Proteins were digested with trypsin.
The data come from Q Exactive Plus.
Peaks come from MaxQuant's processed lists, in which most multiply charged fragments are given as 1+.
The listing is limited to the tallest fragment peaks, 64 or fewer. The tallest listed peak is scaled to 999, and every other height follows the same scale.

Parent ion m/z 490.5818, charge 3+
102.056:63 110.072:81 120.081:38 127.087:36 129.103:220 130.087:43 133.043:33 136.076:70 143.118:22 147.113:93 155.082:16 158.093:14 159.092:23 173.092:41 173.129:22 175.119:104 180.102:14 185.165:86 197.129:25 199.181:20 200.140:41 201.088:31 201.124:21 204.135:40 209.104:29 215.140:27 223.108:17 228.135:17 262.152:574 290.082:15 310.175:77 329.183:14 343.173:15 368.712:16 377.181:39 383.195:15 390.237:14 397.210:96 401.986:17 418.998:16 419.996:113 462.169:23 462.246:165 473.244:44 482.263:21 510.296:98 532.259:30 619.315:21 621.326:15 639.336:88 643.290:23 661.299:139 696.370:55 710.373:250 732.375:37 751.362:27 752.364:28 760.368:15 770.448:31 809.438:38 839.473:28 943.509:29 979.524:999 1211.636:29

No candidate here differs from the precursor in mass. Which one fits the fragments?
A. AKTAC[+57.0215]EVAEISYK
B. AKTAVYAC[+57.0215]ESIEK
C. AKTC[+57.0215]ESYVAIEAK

Candidate A, AKTAC[+57.0215]EVAEISYK. How many b and y ions does each candidate match? 11 for A, 2 for B and 2 for C.

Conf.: secure, 99%
Interpreted peaks: {"y1": 147.113, "y2": 310.175, "y3": 397.210, "y4": 510.296, "y5": 639.336, "y6": 710.373, "y7": 809.438, "b2": 200.140, "b5": 532.259, "b6": 661.299, "b7": 760.368, "y1-H2O": 129.103, "y1-NH3": 130.087, "y5-H2O": 621.326, "b6-H2O": 643.290, "a7": 732.375, "internal TAC[+57.0215]E": 462.169, "imm E": 102.056, "imm C(cam)": 133.043, "imm Y": 136.076}